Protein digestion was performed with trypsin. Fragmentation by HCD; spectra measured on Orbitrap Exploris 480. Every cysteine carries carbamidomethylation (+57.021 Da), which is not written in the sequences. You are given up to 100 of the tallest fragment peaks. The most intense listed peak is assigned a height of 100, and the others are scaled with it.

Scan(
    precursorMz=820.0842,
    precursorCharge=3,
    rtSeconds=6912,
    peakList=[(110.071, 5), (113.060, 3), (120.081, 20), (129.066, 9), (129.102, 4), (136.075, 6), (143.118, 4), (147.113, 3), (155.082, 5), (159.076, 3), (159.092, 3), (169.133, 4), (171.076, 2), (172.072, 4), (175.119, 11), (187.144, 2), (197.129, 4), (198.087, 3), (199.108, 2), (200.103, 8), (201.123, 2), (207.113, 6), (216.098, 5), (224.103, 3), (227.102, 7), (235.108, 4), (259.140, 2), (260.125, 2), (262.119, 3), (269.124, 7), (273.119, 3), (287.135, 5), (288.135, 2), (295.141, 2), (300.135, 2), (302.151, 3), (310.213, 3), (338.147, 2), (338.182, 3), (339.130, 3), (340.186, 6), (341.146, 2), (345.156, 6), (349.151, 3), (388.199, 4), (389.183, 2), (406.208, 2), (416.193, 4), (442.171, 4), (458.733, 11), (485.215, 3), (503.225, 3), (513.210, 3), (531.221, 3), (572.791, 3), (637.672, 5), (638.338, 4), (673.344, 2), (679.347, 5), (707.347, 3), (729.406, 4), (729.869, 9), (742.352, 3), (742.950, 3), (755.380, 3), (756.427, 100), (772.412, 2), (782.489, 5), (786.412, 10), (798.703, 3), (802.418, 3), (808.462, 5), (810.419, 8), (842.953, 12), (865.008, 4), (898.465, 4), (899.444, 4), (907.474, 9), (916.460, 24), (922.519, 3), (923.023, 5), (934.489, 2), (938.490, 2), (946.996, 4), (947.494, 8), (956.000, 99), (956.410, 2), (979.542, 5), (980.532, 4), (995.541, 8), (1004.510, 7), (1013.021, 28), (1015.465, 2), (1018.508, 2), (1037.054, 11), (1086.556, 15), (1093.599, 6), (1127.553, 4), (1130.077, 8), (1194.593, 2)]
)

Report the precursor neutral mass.
The m/z less the proton mass (1.00728), all multiplied by 3, is 2457.231 Da.

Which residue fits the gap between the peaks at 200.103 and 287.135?
Gap 87.032: serine (S), residue mass 87.032.

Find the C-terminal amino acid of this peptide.
The residue is arginine (R).

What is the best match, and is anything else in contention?
1) AGASFNPELLTNVLDGSPENTRR (secure, 99%)

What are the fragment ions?
- y17 2+, 956.000
- y18 2+, 1013.021
- y8, 916.460
- imm(F), 120.081
- y19 2+, 1086.556
- y15 2+, 842.953
- y8 2+, 458.733
- y1, 175.119
- y14 2+, 786.412
- y16 2+, 907.474
- b2, 129.066
- y13 2+, 729.869
- y17-NH3 2+, 947.494
- y20 2+, 1130.077
- b3, 200.103
- y18-NH3 2+, 1004.510
- b4-H2O, 269.124
- internal-PE, 227.102
- internal-SF-CO, 207.113
- internal-PEL, 340.186
- internal-TN, 216.098
- y12 2+, 679.347
- b4, 287.135
- b5-H2O, 416.193
- y10-NH3, 1127.553
- internal-SF, 235.108
- y17-H2O 2+, 946.996
- internal-FN, 262.119
- internal-AS, 159.076
- internal-SFN, 349.151
- b6-NH3, 531.221
- internal-TN-H2O, 198.087
- y5 2+, 338.182
- y6-NH3, 755.380
- y10 2+, 572.791
- internal-PE-CO, 199.108
- a4, 259.140
- internal-NPE, 341.146
- y6, 772.412

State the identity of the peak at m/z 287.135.
Peak at m/z 287.135, assigned b4: the first 4 residues (AGAS), charge 1+.

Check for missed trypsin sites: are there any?
Yes, 1: after R22.

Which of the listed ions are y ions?
y1, y5, y6, y8, y10, y12, y13, y14, y15, y16, y17, y18, y19 and y20.

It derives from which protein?
Peroxisomal acyl-coenzyme A oxidase 1 (ACOX1, Q3SZP5), residues 10 to 32.